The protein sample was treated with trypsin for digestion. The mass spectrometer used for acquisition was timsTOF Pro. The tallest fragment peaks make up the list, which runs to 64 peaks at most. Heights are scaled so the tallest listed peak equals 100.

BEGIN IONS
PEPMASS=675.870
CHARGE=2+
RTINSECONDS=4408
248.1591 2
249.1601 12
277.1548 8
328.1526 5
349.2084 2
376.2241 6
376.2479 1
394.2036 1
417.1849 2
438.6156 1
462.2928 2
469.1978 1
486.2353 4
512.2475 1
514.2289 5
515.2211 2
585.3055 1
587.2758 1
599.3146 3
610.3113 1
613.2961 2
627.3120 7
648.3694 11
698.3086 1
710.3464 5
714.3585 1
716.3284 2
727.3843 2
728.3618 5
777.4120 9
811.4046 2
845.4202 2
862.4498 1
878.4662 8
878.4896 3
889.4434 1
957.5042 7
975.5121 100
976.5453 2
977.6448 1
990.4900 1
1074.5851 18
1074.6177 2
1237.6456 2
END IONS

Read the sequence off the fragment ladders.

The precursor is at m/z 675.870, its charge is 2+, and its neutral mass is 1349.725 Da.

Beginning at water plus a proton (19.018), read the y ions from the C-terminus:
y2 248.1591: +229.1413 = maybe K + T; order not shown
y3 349.2084: +101.0493 = T
y4 462.2928: +113.0844 = L/I
y5 648.3694: +186.0766 = W
y6 777.4120: +129.0426 = E
y7 878.4662: +101.0542 = T
y8 975.5121: +97.0459 = P
y9 1074.5851: +99.0730 = V
y10 1237.6456: +163.0605 = Y
From the last y ion up to MH+: 113.09 = L/I

The b ions, taken from the N-terminus, build up from a proton (1.007):
b2 277.1548: +276.1475 = maybe L/I + Y; order not shown
b3 376.2241: +99.0693 = V
b? 889.4434: +513.2193 = residues left unassigned

So far the sequence reads LYVPTEWLT[229.1413 Da], with masses in place of the unread parts. I and L are not distinguished.

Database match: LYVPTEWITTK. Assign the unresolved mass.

229.1413: TK, 229.143 by calculation
Peptide mass: 1349.723 Da (calculated).

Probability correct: 99%
Assigned peaks: 248.1591 is y2, 249.1601 is a2, 277.1548 is b2, 328.1526 is PTE internal, 349.2084 is y3, 376.2241 is b3, 462.2928 is y4, 514.2289 is PTEW internal, 610.3113 is y10-H2O²⁺, 627.3120 is PTEWI internal, 648.3694 is y5, 728.3618 is PTEWIT internal, 777.4120 is y6, 878.4662 is y7, 889.4434 is b7, 957.5042 is y8-H2O, 975.5121 is y8, 1074.5851 is y9, 1237.6456 is y10